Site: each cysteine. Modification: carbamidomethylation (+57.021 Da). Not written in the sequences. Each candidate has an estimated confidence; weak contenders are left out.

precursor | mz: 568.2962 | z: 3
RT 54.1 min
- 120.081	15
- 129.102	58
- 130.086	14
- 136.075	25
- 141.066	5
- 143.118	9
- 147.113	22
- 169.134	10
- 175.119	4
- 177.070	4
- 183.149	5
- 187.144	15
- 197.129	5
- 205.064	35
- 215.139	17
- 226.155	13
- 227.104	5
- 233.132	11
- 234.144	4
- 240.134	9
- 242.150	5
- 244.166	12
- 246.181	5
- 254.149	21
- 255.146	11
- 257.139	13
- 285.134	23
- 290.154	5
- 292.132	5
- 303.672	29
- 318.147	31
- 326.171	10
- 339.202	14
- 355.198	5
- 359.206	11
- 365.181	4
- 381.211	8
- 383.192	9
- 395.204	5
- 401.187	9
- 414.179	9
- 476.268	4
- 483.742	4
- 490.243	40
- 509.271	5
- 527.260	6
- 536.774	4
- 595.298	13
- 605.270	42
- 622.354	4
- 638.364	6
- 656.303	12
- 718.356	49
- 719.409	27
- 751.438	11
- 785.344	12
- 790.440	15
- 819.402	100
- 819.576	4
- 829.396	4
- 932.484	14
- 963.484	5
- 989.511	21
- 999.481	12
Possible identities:
  HFELEEKAPLQFSK | 0.99
Molecular formula: C79H119N19O23
Theoretical neutral mass: 1701.8726 Da
Explained intensity: 28%
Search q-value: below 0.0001
Protein match: CRISPR-associated endonuclease Cas9 (cas9, Q8DTE3)
Protein positions: 255-268
Measured neutral mass: 1701.867 Da
Annotation: y1+ (147.113) | y2+ (234.144) | y3+ (381.211) | y4+ (509.271) | y5+ (622.354) | y6+ (719.409) | y7+ (790.440) | b2+ (285.134) | b3+ (414.179) | b4+ (527.260) | b5+ (656.303) | b6+ (785.344) | y1-H2O+ (129.102) | y1-NH3+ (130.086) | b8-H2O++ (483.742) | a2+ (257.139) | int PLQ (339.202) | immonium F (120.081)

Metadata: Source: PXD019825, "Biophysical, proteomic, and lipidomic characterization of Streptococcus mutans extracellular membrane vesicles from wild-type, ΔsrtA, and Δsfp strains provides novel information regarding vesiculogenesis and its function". This sample is of Streptococcus mutans serotype C origin. Sample details: material: cytoplasmic membrane; medium: Terleckyj defined medium; genotype: wild type. The proteins underwent trypsin digestion. The mass spectrometer used for acquisition was Q Exactive HF.